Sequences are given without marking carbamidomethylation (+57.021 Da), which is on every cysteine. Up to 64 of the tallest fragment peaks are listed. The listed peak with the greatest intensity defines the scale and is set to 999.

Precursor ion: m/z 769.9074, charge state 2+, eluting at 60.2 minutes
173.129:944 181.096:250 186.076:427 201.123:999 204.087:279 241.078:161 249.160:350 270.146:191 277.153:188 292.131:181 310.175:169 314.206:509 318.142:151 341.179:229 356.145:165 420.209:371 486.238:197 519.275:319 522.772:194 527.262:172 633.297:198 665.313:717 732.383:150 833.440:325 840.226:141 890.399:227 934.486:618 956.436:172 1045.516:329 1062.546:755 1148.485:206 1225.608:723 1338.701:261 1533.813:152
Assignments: y_4 (420.21), y_5 +V (519.28), y_7 +NV (732.38), y_8 +T (833.44), y_9 +T (934.49), y_10 +Q (1062.55), y_11 +Y (1225.61), y_12 +L (1338.70), b_2 +TV (201.12), b_3 +L (314.21), y_10-NH3 (1045.52), y_10-H2O^2 (522.77), a_2 (173.13), internal-LY-CO (249.16), internal-LY (277.15), internal-YQ (292.13)
Possible identities:
#1 TVLYQTTNVVGTDK, probability 99%
Modifications: none
Elemental formula: C67H111N17O24
Mass error: +0.9 ppm
Intensity explained: 63%
Bonds covered: 8 of 13
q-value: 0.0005
Order not fixed by the main ion series: T1-V2, N8-V9, G11-K14

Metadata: Species in the dataset: Ramazzottius varieornatus and Hypsibius exemplaris. Two tardigrade species with different desiccation tolerance were compared by proteomics of their isolated storage cells, aiming to identify protein differences that could explain the tolerance disparity. Storage cells were isolated from starved adult animals of each species. Conditions of this sample: material: storage cells; treatment: starved 48 h. Proteins were subjected to digestion with trypsin. Run on Orbitrap Exploris 480, fragmented with HCD.